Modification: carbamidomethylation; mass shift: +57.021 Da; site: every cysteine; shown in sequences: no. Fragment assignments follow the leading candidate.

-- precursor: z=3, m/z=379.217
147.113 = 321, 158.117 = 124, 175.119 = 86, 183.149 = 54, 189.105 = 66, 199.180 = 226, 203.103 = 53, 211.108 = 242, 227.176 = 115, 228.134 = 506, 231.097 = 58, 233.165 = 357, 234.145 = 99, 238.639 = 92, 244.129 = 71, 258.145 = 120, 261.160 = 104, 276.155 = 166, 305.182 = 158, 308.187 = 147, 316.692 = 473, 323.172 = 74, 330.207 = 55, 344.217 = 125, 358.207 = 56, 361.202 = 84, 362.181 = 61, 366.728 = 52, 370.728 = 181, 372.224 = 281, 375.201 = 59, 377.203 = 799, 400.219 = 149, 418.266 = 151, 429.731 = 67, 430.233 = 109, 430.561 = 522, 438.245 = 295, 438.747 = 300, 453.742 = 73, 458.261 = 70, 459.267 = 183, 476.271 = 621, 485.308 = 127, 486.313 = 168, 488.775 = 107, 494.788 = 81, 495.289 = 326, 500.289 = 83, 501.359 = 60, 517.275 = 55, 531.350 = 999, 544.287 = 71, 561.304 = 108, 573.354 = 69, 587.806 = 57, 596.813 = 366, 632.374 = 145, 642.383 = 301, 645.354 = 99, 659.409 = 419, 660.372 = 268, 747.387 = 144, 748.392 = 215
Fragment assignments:
y1 +K 147.113
y2 +E 276.155
y3 +T 377.203
y3 2+ 189.105
y4 +V 476.271
y4 2+ 238.639
y7 +DGV 747.387
y8 2+ +K 438.245
y9 2+ +I 494.788
b2 +FI 261.160
b5 +KDG 561.304
b6 +V 660.372
y2-H2O 258.145
y4-H2O 458.261
y8-NH3 2+ 429.731
b3-NH3 372.224
b4-NH3 2+ 244.129
a2 233.165
a6 632.374
internal KDGV 400.219
y8 2+ iso1 438.747
ID: FIKDGVVTEK
Assignment confidence: 0.99
Alternative assignments: none found
Molecular formula: C52H86N12O16
Share of listed intensity explained: 38%
Bonds covered: 8 of 9
Source protein: L-lactate dehydrogenase (LDH1, A0A125YWC9)
Location: 209-218
Observed mass: 1134.629 Da

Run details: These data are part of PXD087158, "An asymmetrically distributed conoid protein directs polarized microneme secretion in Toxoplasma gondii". Species sampled: Toxoplasma gondii ME49. Sample conditions: extract: streptavidin enrichment of biotinylated proteins, in-gel tryptic digest. Protease used: trypsin.